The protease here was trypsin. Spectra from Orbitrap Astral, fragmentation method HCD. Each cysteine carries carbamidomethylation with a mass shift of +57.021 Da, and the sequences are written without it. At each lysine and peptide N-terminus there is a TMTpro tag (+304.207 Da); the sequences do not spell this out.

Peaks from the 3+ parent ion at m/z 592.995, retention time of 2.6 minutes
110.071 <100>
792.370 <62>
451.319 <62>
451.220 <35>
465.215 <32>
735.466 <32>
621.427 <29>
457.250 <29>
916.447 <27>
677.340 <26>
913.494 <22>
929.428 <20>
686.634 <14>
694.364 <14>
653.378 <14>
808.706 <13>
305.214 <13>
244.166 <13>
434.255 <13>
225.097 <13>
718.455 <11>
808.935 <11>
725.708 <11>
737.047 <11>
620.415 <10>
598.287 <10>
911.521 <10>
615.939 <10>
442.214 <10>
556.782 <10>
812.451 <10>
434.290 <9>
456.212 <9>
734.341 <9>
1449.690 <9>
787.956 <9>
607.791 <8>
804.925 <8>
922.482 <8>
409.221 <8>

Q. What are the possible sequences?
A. ENEDHLNGLK - 0.99

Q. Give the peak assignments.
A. 110.07 (Imm-H); 305.21 (whole tag); 434.26 (b1); 434.29 (y1-NH3); 451.32 (y1); 456.21 (b5-H2O++); 465.22 (b5++); 598.29 (b8-H2O++); 621.43 (y3); 677.34 (b3); 735.47 (y4); 792.37 (b4); 929.43 (b5)

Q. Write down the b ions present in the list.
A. b1, b3, b4 and b5.

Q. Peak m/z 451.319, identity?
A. The ion y1 accounts for m/z 451.319: the last residue (K), charge 1+.